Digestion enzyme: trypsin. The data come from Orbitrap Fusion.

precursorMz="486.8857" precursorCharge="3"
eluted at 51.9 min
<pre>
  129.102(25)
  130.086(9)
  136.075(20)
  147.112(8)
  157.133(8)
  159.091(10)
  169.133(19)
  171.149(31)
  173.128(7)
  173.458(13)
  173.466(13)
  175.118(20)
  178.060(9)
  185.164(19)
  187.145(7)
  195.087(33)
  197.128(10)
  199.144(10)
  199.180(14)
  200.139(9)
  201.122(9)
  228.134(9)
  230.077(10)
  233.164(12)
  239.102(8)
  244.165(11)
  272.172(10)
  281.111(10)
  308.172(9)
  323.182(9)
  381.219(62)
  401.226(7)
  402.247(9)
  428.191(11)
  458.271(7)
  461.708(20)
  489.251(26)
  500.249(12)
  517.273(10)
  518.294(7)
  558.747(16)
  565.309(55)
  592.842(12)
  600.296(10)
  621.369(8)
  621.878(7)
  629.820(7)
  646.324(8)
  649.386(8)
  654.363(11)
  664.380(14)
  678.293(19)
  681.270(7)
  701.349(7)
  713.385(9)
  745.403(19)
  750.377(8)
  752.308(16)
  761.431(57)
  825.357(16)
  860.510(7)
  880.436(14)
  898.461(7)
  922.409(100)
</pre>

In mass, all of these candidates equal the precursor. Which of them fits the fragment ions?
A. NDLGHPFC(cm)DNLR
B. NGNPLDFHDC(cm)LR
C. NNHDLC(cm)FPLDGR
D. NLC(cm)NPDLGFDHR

Answer: A

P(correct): 99%
Annotation: 175.118 y1; 402.247 y3; 517.273 y4; 678.293 y5; 825.357 y6; 922.409 y7; 461.708 y7^2; 558.747 y9^2; 230.077 b2; 500.249 y4-NH3; 308.172 internal-LGH